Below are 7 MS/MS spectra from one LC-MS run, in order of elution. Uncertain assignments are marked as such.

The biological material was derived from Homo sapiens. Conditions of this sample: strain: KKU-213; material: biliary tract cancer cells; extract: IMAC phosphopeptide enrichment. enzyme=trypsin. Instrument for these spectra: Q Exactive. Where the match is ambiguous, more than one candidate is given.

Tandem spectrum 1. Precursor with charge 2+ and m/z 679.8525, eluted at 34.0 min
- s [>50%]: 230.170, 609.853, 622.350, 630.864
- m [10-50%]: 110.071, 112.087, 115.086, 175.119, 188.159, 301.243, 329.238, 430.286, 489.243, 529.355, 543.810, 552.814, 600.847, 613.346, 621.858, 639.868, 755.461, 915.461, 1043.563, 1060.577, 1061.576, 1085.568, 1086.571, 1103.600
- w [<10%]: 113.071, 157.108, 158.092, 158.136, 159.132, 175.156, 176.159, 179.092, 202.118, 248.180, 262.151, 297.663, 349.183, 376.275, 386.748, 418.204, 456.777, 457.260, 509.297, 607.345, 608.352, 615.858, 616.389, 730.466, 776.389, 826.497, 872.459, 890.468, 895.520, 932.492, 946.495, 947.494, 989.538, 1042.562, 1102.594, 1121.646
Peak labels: 112.087 imm. R-NH3, 157.108 y1-H2O, 158.092 y1-NH3, 175.119 y1, 230.170 tag ion, 262.151 y2, 301.243 a1, 329.238 b1, 349.183 y3, 386.748 b5^2+, 418.204 y4-H3PO4, 430.286 b2, 456.777 b7-H3PO4^2+, 489.243 y5-H3PO4, 529.355 b3, 543.810 b9-H3PO4^2+, 616.389 b4, 630.864 parent-H3PO4^2+, 755.461 b5-NH3, 826.497 b6-NH3, 932.492 y9-H3PO4
First choice: (tmt)-VTVSRAS(ph)SSR
Posterior probability: 90%
Other contenders: (tmt)-VTVSRASSS(ph)R (5%)
The site of the modification is ambiguous.
Source protein: Lamin-B1 (LMNB1, P20700)
Location: 398-407
Protein's organism: Homo sapiens
Precursor neutral mass: 1357.690 Da

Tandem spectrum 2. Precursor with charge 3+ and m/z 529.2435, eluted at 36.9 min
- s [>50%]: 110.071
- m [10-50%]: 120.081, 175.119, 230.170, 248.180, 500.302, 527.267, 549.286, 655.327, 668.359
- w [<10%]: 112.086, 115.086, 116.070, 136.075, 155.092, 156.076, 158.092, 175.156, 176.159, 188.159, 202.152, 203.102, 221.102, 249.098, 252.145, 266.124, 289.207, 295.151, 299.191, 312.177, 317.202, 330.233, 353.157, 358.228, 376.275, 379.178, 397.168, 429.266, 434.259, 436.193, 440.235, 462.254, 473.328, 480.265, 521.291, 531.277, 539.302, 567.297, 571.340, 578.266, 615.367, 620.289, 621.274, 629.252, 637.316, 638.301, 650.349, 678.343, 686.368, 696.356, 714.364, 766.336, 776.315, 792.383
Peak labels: 110.071 imm. H, 112.086 imm. R-NH3, 120.081 imm. F, 136.075 imm. Y, 158.092 y1-NH3, 175.119 y1, 230.170 tag ion, 266.124 internal HQ, 295.151 y2-NH3, 312.177 y2, 353.157 internal HQS, 397.168 b1, 440.235 y3, 462.254 b2-H3PO4, 527.267 y4, 549.286 b3-H3PO4, 629.252 b3-H2O, 637.316 y5-H2O, 638.301 y5-NH3, 655.327 y5, 696.356 b4-H3PO4, 776.315 b4-H2O, 792.383 y6
First choice: (tmt)-S(ph)YSFHQSQHR
Posterior probability: 60%
Other contenders: (tmt)-SYS(ph)FHQSQHR (40%)
The site of the modification is ambiguous.
Source protein: Periphilin-1 (PPHLN1, Q8NEY8)
Location: 161-170
Protein's organism: Homo sapiens
Precursor neutral mass: 1584.709 Da

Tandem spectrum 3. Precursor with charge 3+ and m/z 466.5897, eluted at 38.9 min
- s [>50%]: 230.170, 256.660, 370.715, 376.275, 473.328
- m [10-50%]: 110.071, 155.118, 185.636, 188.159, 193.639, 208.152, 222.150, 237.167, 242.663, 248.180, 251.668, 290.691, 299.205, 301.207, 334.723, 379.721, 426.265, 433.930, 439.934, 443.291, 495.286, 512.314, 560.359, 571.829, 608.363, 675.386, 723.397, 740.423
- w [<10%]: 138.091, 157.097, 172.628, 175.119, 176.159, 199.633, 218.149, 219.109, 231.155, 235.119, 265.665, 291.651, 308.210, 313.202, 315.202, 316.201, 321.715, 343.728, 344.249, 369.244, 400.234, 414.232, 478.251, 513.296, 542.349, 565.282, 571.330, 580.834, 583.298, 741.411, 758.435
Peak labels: 193.639 b1^2+, 222.150 b2^2+, 230.170 tag ion, 237.167 y2^2+, 256.660 b3-H3PO4^2+, 313.202 b4-H3PO4^2+, 370.715 b5-H3PO4^2+, 376.275 y1, 414.232 b6-H3PO4^2+, 426.265 b2-NH3, 433.930 parent-H3PO4^3+, 443.291 b2, 473.328 y2, 512.314 b3-H3PO4, 542.349 y3-H2O, 560.359 y3, 675.386 y4, 740.423 b5-H3PO4
First choice: (tmt)-RGS(ph)IDSPK(tmt)
Posterior probability: 99%
Source protein: Zinc finger protein 40 (HIVEP1, P15822)
Location: 777-784
Protein's organism: Homo sapiens
Precursor neutral mass: 1396.747 Da

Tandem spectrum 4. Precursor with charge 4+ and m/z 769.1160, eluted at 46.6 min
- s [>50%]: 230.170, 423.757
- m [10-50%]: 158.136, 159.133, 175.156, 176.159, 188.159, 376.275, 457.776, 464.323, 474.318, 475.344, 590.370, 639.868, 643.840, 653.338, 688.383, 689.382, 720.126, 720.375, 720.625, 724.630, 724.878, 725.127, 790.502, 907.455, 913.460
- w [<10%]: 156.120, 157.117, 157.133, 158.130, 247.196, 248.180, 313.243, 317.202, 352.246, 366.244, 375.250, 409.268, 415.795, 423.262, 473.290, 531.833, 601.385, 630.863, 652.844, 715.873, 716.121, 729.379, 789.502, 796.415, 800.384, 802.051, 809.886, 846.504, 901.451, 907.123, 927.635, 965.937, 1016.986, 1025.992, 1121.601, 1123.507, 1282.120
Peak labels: 230.170 tag ion, 317.202 b1, 366.244 b3^2+, 376.275 y1, 423.262 b4^2+, 457.776 b5-H3PO4^2+, 474.318 y4^2+, 475.344 y2, 531.833 y5^2+, 590.370 y3, 630.863 y7-H3PO4^2+, 643.840 b8-H3PO4^2+, 688.383 y8-H3PO4^2+, 796.415 y10-H3PO4^2+
First choice: (tmt)-SGK(tmt)NS(ph)QEDSEDS(ph)EDK(tmt)DVK(tmt)
Posterior probability: 65%
Other contenders: (tmt)-SGK(tmt)NS(ph)QEDS(ph)EDSEDK(tmt)DVK(tmt) (35%)
The site of the modification is ambiguous.
Source protein: Nuclear ubiquitous casein and cyclin-dependent kinase substrate 1 (NUCKS1, Q9H1E3)
Location: 50-67
Protein's organism: Homo sapiens
Precursor neutral mass: 3072.435 Da

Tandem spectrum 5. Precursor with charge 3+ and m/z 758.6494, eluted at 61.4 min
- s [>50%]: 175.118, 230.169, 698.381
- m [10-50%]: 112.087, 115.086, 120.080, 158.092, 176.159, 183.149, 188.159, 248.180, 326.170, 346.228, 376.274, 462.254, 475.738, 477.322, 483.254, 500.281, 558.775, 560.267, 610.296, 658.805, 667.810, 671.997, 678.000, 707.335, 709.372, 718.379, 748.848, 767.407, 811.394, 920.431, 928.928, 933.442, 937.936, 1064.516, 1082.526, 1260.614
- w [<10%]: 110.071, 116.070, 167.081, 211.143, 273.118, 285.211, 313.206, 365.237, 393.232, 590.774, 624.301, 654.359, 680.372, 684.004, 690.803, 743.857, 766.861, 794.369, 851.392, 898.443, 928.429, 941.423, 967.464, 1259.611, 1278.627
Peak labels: 112.087 imm. R-NH3, 120.080 imm. F, 158.092 y1-NH3, 175.118 y1, 230.169 tag ion, 273.118 y2-NH3, 326.170 internal PLD, 483.254 y4-NH3, 500.281 y4, 590.774 b8-H3PO4^2+, 680.372 y6-H2O, 698.381 y6, 767.407 y7-H3PO4, 898.443 y8-H3PO4, 1082.526 y10-H3PO4
First choice: (tmt)-M(ox)S(ph)C(cam)FSRPSMS(ph)PTPLDR
Posterior probability: 60%
Other contenders: (tmt)-M(ox)SC(cam)FS(ph)RPSMS(ph)PTPLDR (25%)
The site of the modification is ambiguous.
Source protein: Serine/arginine repetitive matrix protein 2 (SRRM2, Q9UQ35)
Location: 2114-2129
Protein's organism: Homo sapiens
Precursor neutral mass: 2272.926 Da

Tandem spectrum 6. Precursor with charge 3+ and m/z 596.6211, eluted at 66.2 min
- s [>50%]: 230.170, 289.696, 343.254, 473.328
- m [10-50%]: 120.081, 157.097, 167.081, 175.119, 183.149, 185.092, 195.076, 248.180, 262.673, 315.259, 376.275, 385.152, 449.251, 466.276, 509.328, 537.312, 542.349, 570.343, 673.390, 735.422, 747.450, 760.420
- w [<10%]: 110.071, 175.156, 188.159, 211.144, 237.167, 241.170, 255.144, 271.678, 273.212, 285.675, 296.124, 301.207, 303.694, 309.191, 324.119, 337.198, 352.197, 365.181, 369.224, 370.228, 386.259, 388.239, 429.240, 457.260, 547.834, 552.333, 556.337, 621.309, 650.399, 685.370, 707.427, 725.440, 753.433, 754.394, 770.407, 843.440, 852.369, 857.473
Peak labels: 230.170 tag ion, 237.167 y2^2+, 271.678 y3-H3PO4^2+, 315.259 a1, 337.198 y4-H3PO4^2+, 343.254 b1, 376.275 y1, 429.240 y6-H3PO4^2+, 473.328 y2, 509.328 b3-H3PO4, 542.349 y3-H3PO4, 673.390 y4-H3PO4, 735.422 b5-H3PO4, 760.420 y5-H3PO4, 857.473 y6-H3PO4
First choice: (tmt)-LPS(ph)PEPSMS(ph)PK(tmt)
Posterior probability: 99%
Source protein: Centriolar coiled-coil protein of 110 kDa (CCP110, O43303)
Location: 364-374
Protein's organism: Homo sapiens
Precursor neutral mass: 1786.841 Da

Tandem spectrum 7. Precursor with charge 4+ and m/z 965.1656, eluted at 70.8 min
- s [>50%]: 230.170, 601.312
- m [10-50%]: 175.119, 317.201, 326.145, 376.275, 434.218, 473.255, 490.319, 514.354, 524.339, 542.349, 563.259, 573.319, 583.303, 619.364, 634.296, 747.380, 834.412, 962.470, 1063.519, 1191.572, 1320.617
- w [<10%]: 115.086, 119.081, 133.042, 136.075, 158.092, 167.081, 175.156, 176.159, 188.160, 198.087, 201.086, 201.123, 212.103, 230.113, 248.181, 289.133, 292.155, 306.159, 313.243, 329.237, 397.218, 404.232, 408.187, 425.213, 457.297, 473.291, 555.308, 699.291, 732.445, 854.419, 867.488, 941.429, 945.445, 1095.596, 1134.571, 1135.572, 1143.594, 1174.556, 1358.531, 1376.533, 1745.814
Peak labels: 133.042 imm. C(cam), 158.092 y1-NH3, 175.119 y1, 201.086 internal AE, 201.123 internal SL, 212.103 internal PGG, 230.113 internal TQ, 230.170 tag ion, 289.133 y2-NH3, 306.159 y2, 317.201 b1, 326.145 internal PGGN, 404.232 b2, 425.213 internal PGGNV, 434.218 y3, 473.255 b3-H3PO4, 524.339 internal PSK(tmt)-H2O, 542.349 internal PSK(tmt), 563.259 y4, 601.312 b4-H3PO4, 634.296 y5, 699.291 b4, 747.380 y6, 834.412 y7, 945.445 y8-NH3, 962.470 y8, 1063.519 y9, 1143.594 y20^2+, 1174.556 y11-NH3, 1191.572 y11, 1320.617 y12
First choice: (tmt)-SSS(ph)QPS(ph)SC(cam)C(cam)SDPSK(tmt)PGGNVEGATQSLAEQMR
Posterior probability: 35%
Other contenders: (tmt)-SSS(ph)QPSS(ph)C(cam)C(cam)SDPSK(tmt)PGGNVEGATQSLAEQMR (30%); (tmt)-SSS(ph)QPSSC(cam)C(cam)S(ph)DPSK(tmt)PGGNVEGATQSLAEQMR (25%); (tmt)-SSS(ph)QPSSC(cam)C(cam)SDPS(ph)K(tmt)PGGNVEGATQSLAEQMR (5%)
The site of the modification is ambiguous.
Source protein: Sequestosome-1 (SQSTM1, Q13501)
Location: 282-312
Protein's organism: Homo sapiens
Precursor neutral mass: 3856.633 Da